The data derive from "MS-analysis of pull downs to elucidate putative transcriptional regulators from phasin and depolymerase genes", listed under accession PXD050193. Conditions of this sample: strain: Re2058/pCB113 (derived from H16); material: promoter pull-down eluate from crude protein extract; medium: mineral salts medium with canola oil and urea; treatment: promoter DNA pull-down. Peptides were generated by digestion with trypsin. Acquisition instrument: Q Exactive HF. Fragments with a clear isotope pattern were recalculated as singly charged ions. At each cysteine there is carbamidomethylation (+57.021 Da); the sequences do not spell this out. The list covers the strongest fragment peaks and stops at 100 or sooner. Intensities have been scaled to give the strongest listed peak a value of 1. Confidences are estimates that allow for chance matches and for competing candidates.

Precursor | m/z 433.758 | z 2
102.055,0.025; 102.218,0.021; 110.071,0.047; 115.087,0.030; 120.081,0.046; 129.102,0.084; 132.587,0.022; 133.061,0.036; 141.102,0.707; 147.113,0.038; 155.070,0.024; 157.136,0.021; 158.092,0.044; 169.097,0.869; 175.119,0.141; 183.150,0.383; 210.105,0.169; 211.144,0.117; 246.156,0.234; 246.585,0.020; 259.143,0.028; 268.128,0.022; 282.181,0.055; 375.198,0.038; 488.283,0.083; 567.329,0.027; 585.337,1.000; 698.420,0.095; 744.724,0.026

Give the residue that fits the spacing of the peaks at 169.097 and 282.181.
With a residue mass of 113.084, leucine or isoleucine (L/I) matches the gap of 113.084.

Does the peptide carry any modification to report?
No, none to report.

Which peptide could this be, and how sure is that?
1. APIPLEAR [confident]

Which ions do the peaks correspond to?
585.34 y5, 169.10 b2, 141.10 a2, 183.15 PI-CO internal, 246.16 y2, 175.12 y1, 211.14 PI internal, 698.42 y6, 488.28 y4, 282.18 b3, 158.09 y1-NH3, 375.20 y3, 567.33 y5-H2O, 102.06 imm. E

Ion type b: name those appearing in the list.
b2 and b3.

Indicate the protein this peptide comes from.
Peptidyl-prolyl cis-trans isomerase (ppiA, Q0KCB1), residues 97 to 104.